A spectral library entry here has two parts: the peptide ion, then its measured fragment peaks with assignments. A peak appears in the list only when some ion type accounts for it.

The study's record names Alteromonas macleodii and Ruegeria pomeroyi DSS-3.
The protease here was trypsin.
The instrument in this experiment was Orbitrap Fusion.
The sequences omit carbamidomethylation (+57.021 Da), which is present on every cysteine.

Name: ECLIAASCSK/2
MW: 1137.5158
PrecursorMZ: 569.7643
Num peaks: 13
159.077 5 internal AS
234.145 20 y2
248.069 10 internal SC
272.069 54 b2-H2O
290.080 43 b2
385.152 45 b3-H2O
394.174 26 y3
403.163 18 b3
481.208 42 y4
552.240 19 y5
623.281 100 y6
736.364 51 y7
849.453 33 y8
Probability: 99%

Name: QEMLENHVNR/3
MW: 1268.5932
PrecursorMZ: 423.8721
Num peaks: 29
175.119 56 y1
215.139 25 internal LE-CO
217.137 51 internal ML-CO
240.098 31 b2-H2O
241.082 18 b2-NH3
243.134 18 internal LE
245.133 13 internal ML
252.110 11 internal NH
263.148 54 y4 2+
272.135 18 y2-NH3
289.162 63 y2
311.656 15 y5-NH3 2+
320.170 33 y5 2+
371.138 29 b3-H2O
372.122 11 b3-NH3
375.686 44 y6-H2O 2+
384.692 25 y6 2+
388.231 100 y3
417.869 32 precursor-H2O 3+
441.234 50 y7 2+
484.222 14 b4-H2O
506.753 16 y8 2+
525.291 40 y4
613.263 13 b5-H2O
639.332 46 y5
727.308 16 b6-H2O
751.350 10 y6-NH3
768.375 42 y6
881.457 13 y7
Probability: 99%